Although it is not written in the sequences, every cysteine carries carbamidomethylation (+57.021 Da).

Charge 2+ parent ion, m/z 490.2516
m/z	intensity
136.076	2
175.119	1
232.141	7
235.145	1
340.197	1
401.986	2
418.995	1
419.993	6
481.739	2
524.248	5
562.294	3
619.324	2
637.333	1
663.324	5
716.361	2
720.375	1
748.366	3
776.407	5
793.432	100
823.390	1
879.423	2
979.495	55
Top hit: ADIRYEGR, probability 99%
PTMs: none
Formula: C41H66N14O14
Precursor error: +0.4 ppm
Intensity explained: 89%
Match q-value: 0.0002
Measured neutral mass: 978.489 Da
Order not shown by the fragments: A1-D2, I3-R4
Peak identities: immonium Y at 136.076, y1 at 175.119, y2 at 232.141, precursor-NH3++ at 481.739, y4 at 524.248, b5 at 619.324, y5-NH3 at 663.324, b6 at 748.366, y6-NH3 at 776.407, y6 at 793.432, precursor at 979.495

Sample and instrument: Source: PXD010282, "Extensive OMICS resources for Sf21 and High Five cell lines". The study covers Spodoptera frugiperda and Trichoplusia ni. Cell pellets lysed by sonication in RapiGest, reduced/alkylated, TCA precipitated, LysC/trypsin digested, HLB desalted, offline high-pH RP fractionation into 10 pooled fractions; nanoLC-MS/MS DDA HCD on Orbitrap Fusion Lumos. Digestion protease: trypsin. Fragment m/z values are singly charged equivalents where a charge could be assigned, and as recorded otherwise.